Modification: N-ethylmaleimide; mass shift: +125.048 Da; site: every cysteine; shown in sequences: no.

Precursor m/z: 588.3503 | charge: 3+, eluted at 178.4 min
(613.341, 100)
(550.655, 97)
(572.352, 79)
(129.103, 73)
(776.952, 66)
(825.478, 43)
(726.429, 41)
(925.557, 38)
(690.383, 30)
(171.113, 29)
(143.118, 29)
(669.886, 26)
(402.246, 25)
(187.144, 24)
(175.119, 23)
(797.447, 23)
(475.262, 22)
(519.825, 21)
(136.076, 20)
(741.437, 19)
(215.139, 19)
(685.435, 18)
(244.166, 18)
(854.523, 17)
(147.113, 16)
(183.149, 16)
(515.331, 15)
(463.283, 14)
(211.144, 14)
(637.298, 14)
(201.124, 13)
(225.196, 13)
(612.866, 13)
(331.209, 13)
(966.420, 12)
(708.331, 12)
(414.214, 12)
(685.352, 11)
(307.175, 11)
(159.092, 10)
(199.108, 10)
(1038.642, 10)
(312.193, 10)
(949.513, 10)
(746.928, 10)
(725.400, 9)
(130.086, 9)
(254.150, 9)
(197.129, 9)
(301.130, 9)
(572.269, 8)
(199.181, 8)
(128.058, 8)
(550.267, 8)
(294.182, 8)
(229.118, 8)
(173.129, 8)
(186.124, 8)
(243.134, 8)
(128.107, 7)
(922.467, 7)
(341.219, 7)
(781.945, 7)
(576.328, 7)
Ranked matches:
- LPTLNWIALKPNQVR [99%]
Modifications: none
Calculated monoisotopic mass: 1762.0254 Da
Error: +2.1 ppm
Share of listed intensity explained: 57%
Precursor neutral mass: 1762.029 Da
Residues whose order the peaks leave open: P11-N12, Q13-V14
Peaks accounted for:
  159.09 imm(W)
  171.11 int PT-CO
  175.12 y1+
  183.15 a2+
  187.14 int TL-CO
  197.13 int TL-H2O
  199.11 int PT
  211.14 b2+
  215.14 int TL
  294.18 b3-H2O+
  301.13 int NW
  307.18 y5++
  312.19 b3+
  402.25 y3+
  414.21 int LNW
  463.28 y8++
  519.83 y9++
  550.66 y14+++
  612.87 y10++
  613.34 y5+
  669.89 y11++
  725.40 b6+
  726.43 y12++
  741.44 y6+
  776.95 y13++
  825.48 y14++
  854.52 y7+
  925.56 y8+
  1038.64 y9+
Looks chimeric with: VEGASQLLEEASDM[Oxidation]LR, charge 3, m/z 588.62; its peaks: b2+ 229.12, y4+ 550.27, b6+ 572.27, y5+ 637.30, b7+ 685.35, y6+ 708.33, y8+ 966.42

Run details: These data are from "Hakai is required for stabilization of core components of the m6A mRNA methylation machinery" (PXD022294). Species sampled: Drosophila melanogaster. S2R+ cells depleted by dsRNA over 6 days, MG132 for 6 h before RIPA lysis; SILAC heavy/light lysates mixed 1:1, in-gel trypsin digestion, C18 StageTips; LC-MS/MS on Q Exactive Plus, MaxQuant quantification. Conditions of this sample: strain: S2R+; material: cells; genotype: control knockdown (lacZ dsRNA). The digest was prepared with trypsin. Instrument: Q Exactive Plus (fragmentation by HCD).